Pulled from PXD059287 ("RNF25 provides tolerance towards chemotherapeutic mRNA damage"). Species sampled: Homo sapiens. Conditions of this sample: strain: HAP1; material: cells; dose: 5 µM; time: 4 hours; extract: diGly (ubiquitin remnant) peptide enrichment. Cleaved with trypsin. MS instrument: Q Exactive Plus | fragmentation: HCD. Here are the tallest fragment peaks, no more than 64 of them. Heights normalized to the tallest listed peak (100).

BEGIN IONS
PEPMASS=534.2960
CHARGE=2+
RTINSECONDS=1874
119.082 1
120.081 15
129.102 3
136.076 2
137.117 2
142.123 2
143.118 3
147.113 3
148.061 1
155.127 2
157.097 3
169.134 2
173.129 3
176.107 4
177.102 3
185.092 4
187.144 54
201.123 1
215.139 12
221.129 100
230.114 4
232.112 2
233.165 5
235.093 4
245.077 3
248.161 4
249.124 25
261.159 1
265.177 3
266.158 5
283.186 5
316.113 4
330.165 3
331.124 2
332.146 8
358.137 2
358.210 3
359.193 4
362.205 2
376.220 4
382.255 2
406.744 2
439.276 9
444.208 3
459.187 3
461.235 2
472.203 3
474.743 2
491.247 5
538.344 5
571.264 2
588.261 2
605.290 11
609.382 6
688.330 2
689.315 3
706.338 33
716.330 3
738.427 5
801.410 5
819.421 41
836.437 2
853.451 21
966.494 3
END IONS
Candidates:
1. TLDEAVGVQK[Label:13C(6)15N(2)] (prob. 99%)
Formula: C39[13C]6H78N10[15N]2O17
Precursor mass error: +2.3 ppm
Bond coverage: 8 of 9
Species: Homo sapiens
Order not shown by the fragments: T1-L2
Peak identities: 187.144: a(2); 853.451: y(8); 215.139: b(2); 439.276: y(4); 609.382: y(6); 538.344: y(5); 738.427: y(7); 266.158: y(2)-NH3; 283.186: y(2); 316.113: int. DEA; 265.177: y(2)-H2O; 330.165: b(3); 382.255: y(3); 155.127: y(1); 137.117: y(1)-H2O; 261.159: y(5)-NH3^2